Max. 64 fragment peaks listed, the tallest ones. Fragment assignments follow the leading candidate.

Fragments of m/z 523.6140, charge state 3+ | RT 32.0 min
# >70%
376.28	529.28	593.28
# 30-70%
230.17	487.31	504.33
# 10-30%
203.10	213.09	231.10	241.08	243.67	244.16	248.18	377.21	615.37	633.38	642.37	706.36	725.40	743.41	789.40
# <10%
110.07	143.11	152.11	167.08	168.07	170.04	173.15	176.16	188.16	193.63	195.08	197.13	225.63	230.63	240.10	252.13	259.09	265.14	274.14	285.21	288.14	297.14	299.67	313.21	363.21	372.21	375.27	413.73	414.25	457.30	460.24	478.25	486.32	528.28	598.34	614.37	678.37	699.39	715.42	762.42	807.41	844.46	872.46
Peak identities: y1 +K[TMT6plex] at 376.28; y2 +Q at 504.33; y3 +E at 633.38; y4 +E at 762.42; b1 +[TMT6plex]-M[Oxidation] at 377.21; b2 +T at 478.25; b3 +D at 593.28; b4 +L at 706.36; b5 +T at 807.41; y2-H2O at 486.32; y2-NH3 at 487.31; y2-NH3 2+ at 244.16; y3-H2O at 615.37; b2-CH4SO at 414.25; b2-H2O at 460.24; b3-CH4SO at 529.28; b4-CH4SO at 642.37; b5-CH4SO at 743.41; b5-H2O at 789.40; b6-CH4SO at 872.46; a4 at 678.37; int(TE-CO) at 203.10; int(TE-H2O) at 213.09; int(TE) at 231.10; int(EE-H2O) at 241.08; int(EE) at 259.09; intact tag at 230.17
Best match: [TMT6plex]-M[Oxidation]TDLTEEQK[TMT6plex]
Probability correct: 0.99
Monoisotopic mass: 1567.8169 Da
Precursor error: +2.1 ppm
Cleavages seen: 8 of 8
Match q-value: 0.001
From protein: Nucleosome assembly protein (PF3D7_1203700, Q8I608)
Position in protein: 32-40
Species: Plasmodium falciparum
Neutral mass: 1567.820 Da
Order not fixed by the main ion series: none

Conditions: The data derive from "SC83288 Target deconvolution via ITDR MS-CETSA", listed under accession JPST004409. The sample was prepared from Plasmodium falciparum. Target deconvolution of the antimalarial compound SC83288 in live Plasmodium falciparum using isothermal dose-response mass spectrometry cellular thermal shift assay (ITDR-MS-CETSA). Cells were treated with a 10-point drug concentration range plus DMSO, heated at one of four temperatures (37, 50, 55, 60 °C), and the dose series was multiplexed by TMT labelling and split into 20 high-pH fractions per temperature. Cleaved with trypsin. For these measurements the instrument was Q Exactive and fragmentation was done by HCD.